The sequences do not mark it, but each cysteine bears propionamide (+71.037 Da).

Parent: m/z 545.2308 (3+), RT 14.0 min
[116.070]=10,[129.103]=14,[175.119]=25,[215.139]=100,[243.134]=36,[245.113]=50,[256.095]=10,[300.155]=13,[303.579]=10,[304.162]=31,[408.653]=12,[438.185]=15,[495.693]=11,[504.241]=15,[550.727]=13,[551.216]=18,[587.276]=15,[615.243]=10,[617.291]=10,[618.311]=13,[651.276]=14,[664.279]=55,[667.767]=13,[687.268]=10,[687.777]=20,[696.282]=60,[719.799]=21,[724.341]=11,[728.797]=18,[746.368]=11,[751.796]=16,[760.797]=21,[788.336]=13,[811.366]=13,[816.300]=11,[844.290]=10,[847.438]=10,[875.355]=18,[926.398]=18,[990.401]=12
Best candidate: LEGSEQN[+0.9840]SHM[+15.9949]AEER
Probability correct: 98%
Calculated monoisotopic mass: 1632.6686 Da; Bonds covered: 10 of 13; Taxon: Bos taurus; Precursor neutral mass: 1632.671 Da
Peak identities:
[116.070]=10 n/a,[129.103]=14 n/a,[175.119]=25 y1+,[215.139]=100 a2+,[243.134]=36 b2+,[245.113]=50 n/a,[256.095]=10 n/a,[300.155]=13 b3+,[303.579]=10 n/a,[304.162]=31 y2+,[408.653]=12 n/a,[438.185]=15 y7++,[495.693]=11 y8++,[504.241]=15 y4+,[550.727]=13 y9-H2O++,[551.216]=18 y9-NH3++,[587.276]=15 y5-CH4SO+,[615.243]=10 y10-H2O++,[617.291]=10 n/a,[618.311]=13 n/a,[651.276]=14 y5+,[664.279]=55 y12-CH4SO++,[667.767]=13 y11++,[687.268]=10 y12-H2O++,[687.777]=20 n/a,[696.282]=60 y12++,[719.799]=21 n/a,[724.341]=11 y6-CH4SO+,[728.797]=18 y13-CH4SO++,[746.368]=11 n/a,[751.796]=16 y13-H2O++,[760.797]=21 y13++,[788.336]=13 y6+,[811.366]=13 y7-CH4SO+,[816.300]=11 n/a,[844.290]=10 n/a,[847.438]=10 n/a,[875.355]=18 y7+,[926.398]=18 y8-CH4SO+,[990.401]=12 y8+

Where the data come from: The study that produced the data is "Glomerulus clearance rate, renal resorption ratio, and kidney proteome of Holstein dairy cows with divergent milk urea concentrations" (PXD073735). The sample originates from Bos taurus. Recorded for this sample: strain: German Holstein; material: kidney cortex and medulla; medium: total mixed ration, 15% crude protein. The proteins were cleaved with trypsin. Spectra from Q Exactive HF.